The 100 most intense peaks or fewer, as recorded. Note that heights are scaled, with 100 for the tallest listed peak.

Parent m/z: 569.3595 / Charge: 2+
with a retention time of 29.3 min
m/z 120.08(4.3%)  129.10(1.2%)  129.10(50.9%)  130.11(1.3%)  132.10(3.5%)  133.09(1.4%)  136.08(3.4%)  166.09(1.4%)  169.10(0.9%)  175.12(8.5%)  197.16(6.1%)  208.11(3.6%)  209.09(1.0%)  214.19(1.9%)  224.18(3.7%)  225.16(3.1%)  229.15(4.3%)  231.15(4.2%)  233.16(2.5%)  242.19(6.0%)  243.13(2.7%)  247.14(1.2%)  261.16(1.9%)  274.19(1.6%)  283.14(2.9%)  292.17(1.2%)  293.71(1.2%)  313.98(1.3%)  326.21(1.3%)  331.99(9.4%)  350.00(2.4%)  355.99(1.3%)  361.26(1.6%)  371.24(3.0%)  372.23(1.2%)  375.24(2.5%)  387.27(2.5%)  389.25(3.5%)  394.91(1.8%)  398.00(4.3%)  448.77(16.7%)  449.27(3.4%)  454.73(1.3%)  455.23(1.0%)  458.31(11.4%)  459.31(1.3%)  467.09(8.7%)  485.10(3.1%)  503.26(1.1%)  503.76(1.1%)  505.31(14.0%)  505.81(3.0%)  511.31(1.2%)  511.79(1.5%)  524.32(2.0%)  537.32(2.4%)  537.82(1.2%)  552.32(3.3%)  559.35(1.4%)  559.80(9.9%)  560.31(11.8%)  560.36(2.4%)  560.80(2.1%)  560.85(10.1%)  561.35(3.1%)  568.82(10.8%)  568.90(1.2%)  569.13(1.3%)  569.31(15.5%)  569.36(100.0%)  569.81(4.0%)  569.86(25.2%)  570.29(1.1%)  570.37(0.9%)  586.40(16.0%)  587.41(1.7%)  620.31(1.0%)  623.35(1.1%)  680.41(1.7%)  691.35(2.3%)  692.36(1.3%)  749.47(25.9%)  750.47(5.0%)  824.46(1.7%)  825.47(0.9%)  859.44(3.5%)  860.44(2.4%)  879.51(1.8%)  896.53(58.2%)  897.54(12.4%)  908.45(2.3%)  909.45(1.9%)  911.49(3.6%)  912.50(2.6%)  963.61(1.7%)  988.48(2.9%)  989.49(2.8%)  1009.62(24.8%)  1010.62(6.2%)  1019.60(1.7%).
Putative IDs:
* KLFYKAIVR - confident, 99%
Mods: none; Formula: C56H92N14O11; Theoretical neutral mass: 1136.7070 Da; Precursor mass error: -2.2 ppm; Precursor neutral mass: 1136.704 Da; Stretches of unproven order: none
Annotated peaks:
mz,ion
569.36,parent++
896.53,y7
749.47,y6
569.86,parent++ isotope
1009.62,y8
448.77,y7++
586.40,y5
505.31,y8++
897.54,y7 isotope
458.31,y4
560.85,parent-NH3++
175.12,y1
1010.62,y8 isotope
242.19,b2
750.47,y6 isotope
120.08,immonium F
224.18,b2-H2O
389.25,b3
136.08,immonium Y
449.27,y7++ isotope
552.32,b4
561.35,parent-NH3++ isotope
225.16,b2-NH3
505.81,y8++ isotope
371.24,b3-H2O
375.24,y6++
233.16,internal LF-CO
387.27,y3
560.36,parent-H2O++
524.32,a4
261.16,internal LF
214.19,a2
879.51,y7-NH3
587.41,y5 isotope
680.41,b5
963.61,b8
361.26,a3
274.19,y2
459.31,y4 isotope
292.17,internal YK
372.23,b3-NH3
293.71,y5++

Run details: Sample species: Homo sapiens. The sample: strain: LP-1; material: cell line MHC class I immunopeptides; extract: 50% acetonitrile C18 elution. These are peptides measured without any protease digest. Mass spectrometer Q Exactive, fragmentation HCD.